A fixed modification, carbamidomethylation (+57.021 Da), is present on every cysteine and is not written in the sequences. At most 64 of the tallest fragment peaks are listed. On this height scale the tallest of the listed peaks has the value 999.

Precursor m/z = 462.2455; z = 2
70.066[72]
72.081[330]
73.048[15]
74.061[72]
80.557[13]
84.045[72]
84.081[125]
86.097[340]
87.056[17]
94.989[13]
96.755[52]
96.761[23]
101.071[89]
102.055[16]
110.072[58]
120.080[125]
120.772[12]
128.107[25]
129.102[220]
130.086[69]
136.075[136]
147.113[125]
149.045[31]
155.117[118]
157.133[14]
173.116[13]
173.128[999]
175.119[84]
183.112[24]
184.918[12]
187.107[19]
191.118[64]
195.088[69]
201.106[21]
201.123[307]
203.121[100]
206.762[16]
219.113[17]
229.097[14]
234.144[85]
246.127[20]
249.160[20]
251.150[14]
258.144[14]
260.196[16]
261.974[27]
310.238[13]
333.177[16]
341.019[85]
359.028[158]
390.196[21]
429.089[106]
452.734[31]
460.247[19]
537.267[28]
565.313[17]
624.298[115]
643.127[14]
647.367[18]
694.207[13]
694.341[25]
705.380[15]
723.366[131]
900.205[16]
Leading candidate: TVVSFGGEK
Conf.: almost certain
Other candidates: none
PTMs: none
Elemental formula: C41H66N10O14
Calculated monoisotopic mass: 922.4760 Da
Share of listed intensity explained: 57%
Backbone bonds with an ion: 6 of 8
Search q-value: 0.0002
Source protein: Uncharacterized protein (TRIADDRAFT_54423, B3RRZ8)
Location: 230-238
Measured neutral mass: 922.476 Da
Order taken from the database: T1-V2, G7-E8
Marked peaks:
70.066[72] n/a
72.081[330] immonium V
73.048[15] n/a
74.061[72] a1
80.557[13] n/a
84.045[72] immonium E-H2O
84.081[125] immonium K-NH3
86.097[340] n/a
87.056[17] n/a
94.989[13] n/a
96.755[52] n/a
96.761[23] n/a
101.071[89] n/a
102.055[16] immonium E
110.072[58] n/a
120.080[125] immonium F
120.772[12] n/a
128.107[25] n/a
129.102[220] y1-H2O
130.086[69] y1-NH3
136.075[136] n/a
147.113[125] y1
149.045[31] n/a
155.117[118] n/a
157.133[14] n/a
173.116[13] n/a
173.128[999] a2
175.119[84] n/a
183.112[24] b2-H2O
184.918[12] n/a
187.107[19] internal VS
191.118[64] n/a
195.088[69] n/a
201.106[21] n/a
201.123[307] b2
203.121[100] n/a
206.762[16] n/a
219.113[17] n/a
229.097[14] n/a
234.144[85] n/a
246.127[20] n/a
249.160[20] n/a
251.150[14] n/a
258.144[14] y2-H2O
260.196[16] n/a
261.974[27] n/a
310.238[13] n/a
333.177[16] y3
341.019[85] n/a
359.028[158] n/a
390.196[21] y4
429.089[106] n/a
452.734[31] n/a
460.247[19] n/a
537.267[28] y5
565.313[17] n/a
624.298[115] y6
643.127[14] n/a
647.367[18] n/a
694.207[13] n/a
694.341[25] n/a
705.380[15] n/a
723.366[131] y7
900.205[16] n/a

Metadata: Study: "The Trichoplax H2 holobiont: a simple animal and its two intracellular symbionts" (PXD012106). The sample was prepared from Trichoplax sp. H2. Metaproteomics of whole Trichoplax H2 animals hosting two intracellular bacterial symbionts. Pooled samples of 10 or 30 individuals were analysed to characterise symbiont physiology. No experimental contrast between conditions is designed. Sample details: material: whole animals. enzyme=trypsin. Mass spectrometer: Q Exactive. Fragmentation method: HCD.